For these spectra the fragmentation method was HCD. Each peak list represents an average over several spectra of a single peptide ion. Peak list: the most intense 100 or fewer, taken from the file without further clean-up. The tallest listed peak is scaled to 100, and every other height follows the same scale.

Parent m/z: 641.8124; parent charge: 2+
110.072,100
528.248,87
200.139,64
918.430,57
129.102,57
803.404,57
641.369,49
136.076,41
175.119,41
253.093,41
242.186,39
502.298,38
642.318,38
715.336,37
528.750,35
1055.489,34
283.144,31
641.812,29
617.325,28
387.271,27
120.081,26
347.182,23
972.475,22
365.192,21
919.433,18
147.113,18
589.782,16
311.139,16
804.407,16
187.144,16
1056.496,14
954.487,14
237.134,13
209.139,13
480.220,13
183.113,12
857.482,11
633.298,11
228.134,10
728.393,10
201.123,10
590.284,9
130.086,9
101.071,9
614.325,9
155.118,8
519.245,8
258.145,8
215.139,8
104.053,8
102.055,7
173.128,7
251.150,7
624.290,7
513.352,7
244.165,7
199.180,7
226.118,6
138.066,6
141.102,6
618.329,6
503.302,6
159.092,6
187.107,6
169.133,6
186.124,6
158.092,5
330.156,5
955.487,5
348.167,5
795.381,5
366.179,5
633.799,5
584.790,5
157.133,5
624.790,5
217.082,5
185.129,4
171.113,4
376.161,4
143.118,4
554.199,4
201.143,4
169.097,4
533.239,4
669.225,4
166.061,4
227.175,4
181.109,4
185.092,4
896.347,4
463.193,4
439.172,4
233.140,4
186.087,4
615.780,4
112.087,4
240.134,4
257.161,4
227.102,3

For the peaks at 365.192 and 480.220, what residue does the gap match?
gap=115.028; residue=aspartate (D); residue mass=115.027

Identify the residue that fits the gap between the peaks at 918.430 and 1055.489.
Difference 137.059, in line with histidine (H) (residue mass 137.059).

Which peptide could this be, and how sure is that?
NIHDWN[+0.9840]DLVR
Conf.: 99%

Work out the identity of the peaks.
110.072  immonium H
112.087  immonium R-NH3
158.092  y1-NH3
159.092  immonium W
175.119  y1
200.139  a2
201.143  a2 13C
228.134  b2
251.150  internal IH
253.093  internal HD
257.161  y2-NH3
347.182  b3-H2O
348.167  b3-NH3
365.192  b3
366.179  internal IHD
387.271  y3
439.172  internal HDW
463.193  b4-NH3
480.220  b4
502.298  y4
503.302  y4 13C
519.245  y8-H2O²⁺
528.248  y8²⁺
528.750  y8²⁺ 13C
554.199  internal HDWN[+0.9840]
584.790  y9²⁺
617.325  y5
618.329  y5 13C
633.298  parent-NH3²⁺
633.799  parent-NH3²⁺ 13C
641.812  parent²⁺
642.318  parent²⁺ 13C
803.404  y6
804.407  y6 13C
896.347  b7
918.430  y7
919.433  y7 13C
1055.489  y8
1056.496  y8 13C

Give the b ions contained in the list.
b2, b3, b4 and b7.

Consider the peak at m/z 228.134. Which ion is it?
m/z: 228.134 | Ion: b2 | Description: the first 2 residues (NI), charge 1+